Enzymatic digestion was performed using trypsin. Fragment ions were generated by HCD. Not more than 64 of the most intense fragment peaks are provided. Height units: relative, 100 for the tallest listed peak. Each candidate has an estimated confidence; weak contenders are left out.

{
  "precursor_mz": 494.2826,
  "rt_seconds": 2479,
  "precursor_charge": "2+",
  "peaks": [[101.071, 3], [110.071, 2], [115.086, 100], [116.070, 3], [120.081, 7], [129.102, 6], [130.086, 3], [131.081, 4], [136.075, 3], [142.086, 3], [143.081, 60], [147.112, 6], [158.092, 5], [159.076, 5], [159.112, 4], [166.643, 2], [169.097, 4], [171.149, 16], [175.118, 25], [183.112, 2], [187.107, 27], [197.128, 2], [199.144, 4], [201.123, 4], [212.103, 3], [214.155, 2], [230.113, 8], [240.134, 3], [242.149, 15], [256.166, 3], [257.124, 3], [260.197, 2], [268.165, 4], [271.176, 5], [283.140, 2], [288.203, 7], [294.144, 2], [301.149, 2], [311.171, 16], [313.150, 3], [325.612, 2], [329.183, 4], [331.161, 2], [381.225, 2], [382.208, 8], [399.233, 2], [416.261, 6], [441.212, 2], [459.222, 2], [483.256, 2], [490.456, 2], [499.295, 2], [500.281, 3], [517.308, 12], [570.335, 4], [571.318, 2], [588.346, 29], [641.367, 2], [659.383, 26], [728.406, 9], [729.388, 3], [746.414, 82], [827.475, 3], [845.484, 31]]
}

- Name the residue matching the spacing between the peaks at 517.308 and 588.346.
  Observed difference: 71.038. Matching residue: alanine (A). Residue mass: 71.037.

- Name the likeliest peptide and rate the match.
  [Carbamyl]-VVSAATQLR
Match confidence: 0.99
Lower-ranked matches: n/a

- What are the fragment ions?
  Imm-Q (101.07), a1 (115.09), internal SA-CO (131.08), b1 (143.08), y1-NH3 (158.09), internal SA (159.08), internal VS-CO (159.11), internal VS-H2O (169.10), y1 (175.12), internal VS (187.11), internal TQ-H2O (212.10), a2 (214.16), internal TQ (230.11), b2 (242.15), y2-NH3 (271.18), internal ATQ-H2O (283.14), y2 (288.20), internal ATQ (301.15), b3-H2O (311.17), b3 (329.18), internal SAAT (331.16), b4-H2O (382.21), y3-NH3 (399.23), y3 (416.26), y4-H2O (499.30), y4-NH3 (500.28), y4 (517.31), y5-H2O (570.34), y5-NH3 (571.32), y5 (588.35), y6-H2O (641.37), y6 (659.38), y7-H2O (728.41), y7-NH3 (729.39), y7 (746.41), y8-H2O (827.48), y8 (845.48)

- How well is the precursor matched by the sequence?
  Calculated m/z: 494.2827; error: -0.2 ppm.

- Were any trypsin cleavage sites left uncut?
  No, none.